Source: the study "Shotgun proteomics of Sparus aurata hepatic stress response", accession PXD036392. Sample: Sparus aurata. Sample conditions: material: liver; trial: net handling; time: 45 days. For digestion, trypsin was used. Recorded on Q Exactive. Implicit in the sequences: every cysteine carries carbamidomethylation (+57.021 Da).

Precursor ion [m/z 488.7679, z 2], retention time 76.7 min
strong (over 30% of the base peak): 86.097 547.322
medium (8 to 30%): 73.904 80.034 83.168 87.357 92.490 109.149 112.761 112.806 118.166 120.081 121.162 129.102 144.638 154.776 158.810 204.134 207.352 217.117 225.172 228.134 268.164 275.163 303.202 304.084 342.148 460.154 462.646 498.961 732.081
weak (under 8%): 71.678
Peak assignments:
m/z 303.20: y3 +GVK
m/z 547.32: y5 +PF
m/z 228.13: b2 +LN
m/z 129.10: y1-H2O
m/z 342.15: b3-NH3
m/z 86.10: imm. L/I
m/z 120.08: imm. F
Likeliest peptide: LNMAPFGVK
Confidence: 0.90
Precursor error: +0.1 ppm
Intensity explained: 43%
Cleavages seen: 3 of 8
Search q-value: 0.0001
Source protein: Dehydrogenase/reductase 9 (DHRS9, A0A671UUN0)
Measured neutral mass: 975.521 Da